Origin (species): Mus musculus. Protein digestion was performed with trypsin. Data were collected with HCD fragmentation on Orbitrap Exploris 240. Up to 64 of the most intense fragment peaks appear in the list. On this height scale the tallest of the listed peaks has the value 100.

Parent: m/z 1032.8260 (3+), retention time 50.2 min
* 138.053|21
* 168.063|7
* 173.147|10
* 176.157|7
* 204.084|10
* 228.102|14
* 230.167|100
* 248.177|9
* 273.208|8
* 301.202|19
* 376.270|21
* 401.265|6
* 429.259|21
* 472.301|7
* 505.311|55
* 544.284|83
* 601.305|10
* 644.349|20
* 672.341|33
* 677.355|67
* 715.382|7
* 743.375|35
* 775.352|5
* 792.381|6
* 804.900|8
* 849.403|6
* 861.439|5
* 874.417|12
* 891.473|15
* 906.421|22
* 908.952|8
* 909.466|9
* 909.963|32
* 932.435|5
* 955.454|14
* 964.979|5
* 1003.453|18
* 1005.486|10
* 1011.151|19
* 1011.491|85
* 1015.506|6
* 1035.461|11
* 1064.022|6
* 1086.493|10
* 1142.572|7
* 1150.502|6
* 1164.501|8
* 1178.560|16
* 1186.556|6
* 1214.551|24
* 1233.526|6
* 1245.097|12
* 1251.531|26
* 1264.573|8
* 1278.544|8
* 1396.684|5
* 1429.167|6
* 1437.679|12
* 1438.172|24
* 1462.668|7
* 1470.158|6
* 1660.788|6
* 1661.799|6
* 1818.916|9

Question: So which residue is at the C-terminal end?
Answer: K = lysine.

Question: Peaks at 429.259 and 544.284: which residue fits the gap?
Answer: The gap is 115.025, which matches aspartate (D), residue mass 115.027.

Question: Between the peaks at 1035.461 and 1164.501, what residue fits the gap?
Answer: Measured gap 129.040 versus residue mass 129.043: a match to glutamate (E).

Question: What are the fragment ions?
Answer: y1 +K[TMT6plex] 376.27, y2 +E 505.31, y4 +GD 677.36, y5 +D 792.38, y6 +G 849.40, y7 +G 906.42, y8 +E 1035.46, y9 +E 1164.50, y10 +S 1251.53, y11^2 +K[TMT6plex] 804.90, y12^2 +L 861.44, y13 +P 1818.92, y13^2 909.96, b1 +[TMT6plex]-A 301.20, b2 +Q 429.26, b3 +D 544.28, b4 +G 601.31, b5 +A 672.34, b6 +A 743.38, b7 +M 874.42, b8 +E 1003.45, b10 +M[Oxidation]Q 1278.54, y5-17 775.35, y10-18 1233.53, y14-18^2 964.98, b9-64 1086.49, b10-64 1214.55, a1 273.21, a2 401.27, a5 644.35, a6 715.38, prec-64^3 1011.49, tag ion 230.17

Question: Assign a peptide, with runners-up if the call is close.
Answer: [TMT6plex]-AQDGAAMEM[Oxidation]QPLK[TMT6plex]SEEGGDGDEK[TMT6plex], confident, 99%

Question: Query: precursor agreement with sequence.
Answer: Against the calculated m/z of 1032.8405, the error is -14.0 ppm.

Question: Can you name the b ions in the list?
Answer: b1, b2, b3, b4, b5, b6, b7, b8 and b10.

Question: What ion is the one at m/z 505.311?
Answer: m/z 505.311 is assigned as y2, that is, the last 2 residues (EK), charge 1+.

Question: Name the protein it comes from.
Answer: Plasma membrane calcium-transporting ATPase 1 (Atp2b1, G5E829), residues 325 to 347.